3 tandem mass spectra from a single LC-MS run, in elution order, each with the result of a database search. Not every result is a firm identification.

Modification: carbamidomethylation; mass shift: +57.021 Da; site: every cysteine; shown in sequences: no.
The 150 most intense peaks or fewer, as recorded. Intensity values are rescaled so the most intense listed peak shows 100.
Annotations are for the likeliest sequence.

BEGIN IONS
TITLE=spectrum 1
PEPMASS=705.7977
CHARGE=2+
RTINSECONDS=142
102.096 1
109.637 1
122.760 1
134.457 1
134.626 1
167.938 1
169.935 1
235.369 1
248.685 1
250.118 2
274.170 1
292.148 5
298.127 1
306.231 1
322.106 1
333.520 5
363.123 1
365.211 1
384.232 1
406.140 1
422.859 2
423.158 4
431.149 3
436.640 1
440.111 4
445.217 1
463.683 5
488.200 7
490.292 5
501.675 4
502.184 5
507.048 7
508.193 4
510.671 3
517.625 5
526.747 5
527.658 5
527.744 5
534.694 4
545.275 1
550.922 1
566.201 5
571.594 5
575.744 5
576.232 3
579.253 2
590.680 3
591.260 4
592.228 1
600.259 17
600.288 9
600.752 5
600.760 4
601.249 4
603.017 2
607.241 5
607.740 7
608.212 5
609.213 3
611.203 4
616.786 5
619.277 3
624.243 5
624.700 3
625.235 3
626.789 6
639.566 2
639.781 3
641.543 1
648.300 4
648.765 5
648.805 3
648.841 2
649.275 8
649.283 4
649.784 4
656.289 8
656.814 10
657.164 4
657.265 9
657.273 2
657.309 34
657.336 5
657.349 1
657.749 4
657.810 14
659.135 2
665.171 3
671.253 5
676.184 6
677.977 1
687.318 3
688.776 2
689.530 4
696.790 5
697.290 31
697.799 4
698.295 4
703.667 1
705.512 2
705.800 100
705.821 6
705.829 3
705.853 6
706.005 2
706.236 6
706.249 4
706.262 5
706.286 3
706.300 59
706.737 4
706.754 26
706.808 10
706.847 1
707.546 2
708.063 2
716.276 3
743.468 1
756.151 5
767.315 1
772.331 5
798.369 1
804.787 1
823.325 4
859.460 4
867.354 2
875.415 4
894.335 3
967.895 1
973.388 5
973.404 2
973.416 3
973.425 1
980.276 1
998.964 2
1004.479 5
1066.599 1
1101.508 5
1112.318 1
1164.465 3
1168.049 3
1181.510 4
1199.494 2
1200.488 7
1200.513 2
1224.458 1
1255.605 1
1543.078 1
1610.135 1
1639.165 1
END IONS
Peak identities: 490.292 is y5+, 657.309 is y6+, 772.331 is y7+, 973.404 is y9+, 1199.494 is y11+, 600.259 is y11++, 648.765 is y12++, 875.415 is y9-H3PO4+, 1004.479 is y10-H3PO4+, 1101.508 is y11-H3PO4+, 1181.510 is y11-H2O+, 591.260 is y11-H2O++, 639.781 is y12-H2O++, 823.325 is b8-H3PO4+, 624.243 is b12-NH3++, 656.814 is parent-H3PO4++, 696.790 is parent-H2O++, 697.290 is parent-NH3++, 705.800 is parent++, 600.760 is y11++ iso1
Ranked matches:
1. NPPENSDS(+79.97)GTGKK, 65%
2. NPPENSDSGT(+79.97)GKK, 30%
3. NPPENS(+79.97)DSGTGKK, 5%
Protein's organism: Homo sapiens; Precursor neutral mass: 1409.581 Da

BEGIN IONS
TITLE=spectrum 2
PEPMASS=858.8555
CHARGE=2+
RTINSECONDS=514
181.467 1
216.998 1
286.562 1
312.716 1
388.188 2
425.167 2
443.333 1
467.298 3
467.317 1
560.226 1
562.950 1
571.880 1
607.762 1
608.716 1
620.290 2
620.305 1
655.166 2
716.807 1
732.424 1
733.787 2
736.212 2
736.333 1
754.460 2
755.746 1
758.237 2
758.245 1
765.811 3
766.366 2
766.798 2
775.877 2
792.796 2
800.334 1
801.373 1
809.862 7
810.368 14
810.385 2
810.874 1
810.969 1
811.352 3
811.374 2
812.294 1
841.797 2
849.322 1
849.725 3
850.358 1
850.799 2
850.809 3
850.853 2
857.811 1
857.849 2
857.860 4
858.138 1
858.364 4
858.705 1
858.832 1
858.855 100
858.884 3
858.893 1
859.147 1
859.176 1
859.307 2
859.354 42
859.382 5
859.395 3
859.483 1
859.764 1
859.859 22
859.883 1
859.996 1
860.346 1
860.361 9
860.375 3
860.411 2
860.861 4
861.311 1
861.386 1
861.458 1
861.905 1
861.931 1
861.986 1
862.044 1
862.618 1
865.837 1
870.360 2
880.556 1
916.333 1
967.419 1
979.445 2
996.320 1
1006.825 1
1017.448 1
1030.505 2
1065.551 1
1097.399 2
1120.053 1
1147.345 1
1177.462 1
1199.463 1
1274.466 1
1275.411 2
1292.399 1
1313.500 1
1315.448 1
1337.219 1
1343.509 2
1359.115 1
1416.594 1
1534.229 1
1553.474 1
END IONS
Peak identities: 620.290 is y5+, 916.333 is y7+, 1274.466 is y10+, 765.811 is y13++, 801.373 is b8+, 1097.399 is b10+, 1313.500 is b12+, 716.807 is y13-H3PO4++, 809.862 is parent-H3PO4++, 850.358 is parent-NH3++, 858.855 is parent++, 810.368 is parent-H3PO4++ iso1, 810.874 is parent-H3PO4++ iso2, 811.374 is parent-H3PO4++ iso3, 850.853 is parent-NH3++ iso1
Ranked matches:
1. SVAGKEDNT(+79.97)DTDQEK, 70%
2. SVAGKEDNTDT(+79.97)DQEK, 20%
Protein's organism: Homo sapiens; Precursor neutral mass: 1715.696 Da

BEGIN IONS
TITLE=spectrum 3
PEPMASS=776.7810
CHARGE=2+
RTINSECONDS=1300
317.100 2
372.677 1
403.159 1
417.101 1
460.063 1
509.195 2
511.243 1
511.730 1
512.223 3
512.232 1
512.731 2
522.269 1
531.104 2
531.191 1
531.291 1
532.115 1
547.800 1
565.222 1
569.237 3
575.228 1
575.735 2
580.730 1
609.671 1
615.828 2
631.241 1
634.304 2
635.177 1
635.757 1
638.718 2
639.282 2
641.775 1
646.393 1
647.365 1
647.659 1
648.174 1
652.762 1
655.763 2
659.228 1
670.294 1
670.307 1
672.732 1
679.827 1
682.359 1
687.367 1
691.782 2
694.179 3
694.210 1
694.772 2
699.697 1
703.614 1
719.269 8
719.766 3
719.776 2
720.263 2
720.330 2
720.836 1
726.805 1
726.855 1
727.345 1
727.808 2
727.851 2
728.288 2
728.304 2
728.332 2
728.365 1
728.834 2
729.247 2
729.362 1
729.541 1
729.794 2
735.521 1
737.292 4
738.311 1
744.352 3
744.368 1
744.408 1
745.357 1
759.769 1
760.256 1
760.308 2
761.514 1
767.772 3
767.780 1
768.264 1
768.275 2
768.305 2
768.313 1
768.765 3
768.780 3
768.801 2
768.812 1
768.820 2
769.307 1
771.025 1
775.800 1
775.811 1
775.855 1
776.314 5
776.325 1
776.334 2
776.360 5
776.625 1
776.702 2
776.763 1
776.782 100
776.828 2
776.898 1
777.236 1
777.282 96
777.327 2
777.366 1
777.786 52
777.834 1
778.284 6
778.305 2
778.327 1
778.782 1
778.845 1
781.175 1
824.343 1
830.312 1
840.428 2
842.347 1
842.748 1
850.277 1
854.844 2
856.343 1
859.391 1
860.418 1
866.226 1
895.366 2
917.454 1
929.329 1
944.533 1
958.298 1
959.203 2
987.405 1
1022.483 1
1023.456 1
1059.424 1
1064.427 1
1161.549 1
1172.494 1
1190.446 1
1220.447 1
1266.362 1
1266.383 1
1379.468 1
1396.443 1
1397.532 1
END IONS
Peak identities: 744.352 is y5+, 372.677 is y5++, 859.391 is y6+, 511.730 is y7++, 569.237 is y8++, 719.269 is y10++, 531.104 is b4+, 694.179 is b5+, 866.226 is b7+, 670.307 is y4-NH3+, 727.345 is y5-NH3+, 842.347 is y6-NH3+, 767.772 is parent-H2O++, 776.782 is parent++, 512.232 is y7++ iso1, 719.766 is y10++ iso1, 719.776 is y10++ iso1, 720.263 is y10++ iso2, 745.357 is y5+ iso1, 768.275 is parent-H2O++ iso1
Ranked matches:
1. DGY(+79.97)DYDGY(+79.97)RLR, 98%
Backbone bonds with an ion: 6 of 10; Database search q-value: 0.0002; Protein's organism: Homo sapiens; Precursor neutral mass: 1551.547 Da

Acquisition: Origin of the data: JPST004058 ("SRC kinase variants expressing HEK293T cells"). Sample organism: Homo sapiens. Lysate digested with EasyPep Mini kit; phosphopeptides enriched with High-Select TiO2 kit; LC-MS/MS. Recorded for this sample: strain: HEK293T; material: cell lysate; extract: TiO2 phosphopeptide enrichment. Protein digestion was performed with trypsin.